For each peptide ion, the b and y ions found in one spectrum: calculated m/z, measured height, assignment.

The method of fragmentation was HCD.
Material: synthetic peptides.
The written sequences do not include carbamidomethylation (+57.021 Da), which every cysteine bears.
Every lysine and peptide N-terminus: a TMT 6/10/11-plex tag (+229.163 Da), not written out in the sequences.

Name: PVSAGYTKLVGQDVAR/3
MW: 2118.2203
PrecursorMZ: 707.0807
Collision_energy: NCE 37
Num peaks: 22
175.119 90 y1
246.156 13 y2
345.224 100 y3
426.291 26 b2
460.251 9 y4
513.323 16 b3
584.361 9 b4
607.875 6 y9++
631.879 24 b8++
641.382 19 b5
645.331 23 y6
688.421 14 b9++
737.955 9 b10++
744.400 16 y7
803.959 4 y13++
804.445 17 b6
847.475 10 y14++
857.484 10 y8
888.009 7 b13++
905.493 7 b7
937.543 6 b14++
973.062 7 b15++

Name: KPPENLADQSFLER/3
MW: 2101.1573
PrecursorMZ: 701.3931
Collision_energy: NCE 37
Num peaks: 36
175.119 71 y1
294.218 59 b1++
304.162 8 y2
342.744 19 b2++
390.206 1 y6++
391.270 1 b3++
417.246 9 y3
455.792 55 b4++
512.813 100 b5++
564.314 10 y4
569.355 44 b6++
587.428 86 b1
604.874 33 b7++
651.346 22 y5
662.387 85 b8++
684.481 1 b2
709.849 7 y12++
726.417 32 b9++
758.376 61 y13++
769.933 38 b10++
779.405 92 y6
843.467 8 b11++
894.432 36 y7
900.009 3 b12++
910.576 5 b4
964.530 9 b13++
965.469 53 y8
1024.619 7 b5
1078.553 15 y9
1137.703 2 b6
1192.596 23 y10
1208.740 2 b7
1321.638 8 y11
1323.767 3 b8
1418.691 16 y12
1515.744 56 y13

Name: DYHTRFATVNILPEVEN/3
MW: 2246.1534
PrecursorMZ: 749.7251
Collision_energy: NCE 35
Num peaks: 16
133.061 9 y1
262.103 3 y2
345.197 4 b1
361.172 2 y3
451.738 1 b5++
508.260 1 b2
560.790 1 b7++
587.267 8 y5
611.314 6 b8++
660.849 10 b9++
700.351 1 y6
717.870 100 b10++
774.412 40 b11++
830.954 22 b12++
944.002 5 b14++
1434.733 3 b10

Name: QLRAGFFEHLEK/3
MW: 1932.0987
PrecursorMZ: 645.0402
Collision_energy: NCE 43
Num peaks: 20
120.081 100 imm(F)
253.163 10 y2++
314.211 7 b3++
358.229 69 b1
376.276 68 y1
378.240 8 b5++
451.774 7 b6++
471.313 29 b2
505.318 54 y2
525.308 9 b7++
589.830 23 b8++
618.402 41 y3
627.414 8 b3
658.359 8 b9++
755.461 13 y4
884.504 5 y5
902.541 9 b6
1031.572 4 y6
1049.609 6 b7
1178.641 21 y7

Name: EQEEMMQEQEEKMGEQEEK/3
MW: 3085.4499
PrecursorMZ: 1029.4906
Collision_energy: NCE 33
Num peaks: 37
359.213 84 b1
376.276 100 y1
487.271 38 b2
505.318 60 y2
616.314 52 b3
634.361 28 y3
718.895 86 y8++
745.357 72 b4
762.419 48 y4
783.416 60 y9++
847.937 22 y10++
876.397 54 b5
891.462 16 y5
911.966 48 y11++
948.484 76 y6
976.488 32 y12++
1004.474 76 b12++
1007.438 46 b6
1040.517 18 y13++
1069.994 40 b13++
1079.524 44 y7
1098.505 18 b14++
1106.037 26 y14++
1135.496 26 b7
1163.026 36 b15++
1171.558 24 y15++
1227.055 12 b16++
1236.079 18 y16++
1264.539 22 b8
1291.577 16 b17++
1300.600 14 y17++
1356.098 26 b18++
1364.629 12 y18++
1392.597 8 b9
1436.782 4 y8
1521.640 8 b10
1650.682 10 b11

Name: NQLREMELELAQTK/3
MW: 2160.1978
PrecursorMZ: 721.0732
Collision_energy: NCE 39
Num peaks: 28
239.165 2 y2++
344.213 8 b1
371.232 10 b4++
376.276 50 y1
435.753 8 b5++
472.272 13 b2
477.323 62 y2
501.274 5 b6++
565.795 43 b7++
585.356 9 b3
605.382 44 y3
622.337 23 b8++
676.419 54 y4
686.858 100 b9++
743.400 36 b10++
778.919 27 b11++
788.932 2 y11++
789.503 21 y5
842.948 12 b12++
845.474 2 y12++
893.472 2 b13++
909.503 3 y13++
918.546 11 y6
1031.630 6 y7
1130.583 5 b7
1243.667 3 b8
1372.709 9 b9
1485.793 2 b10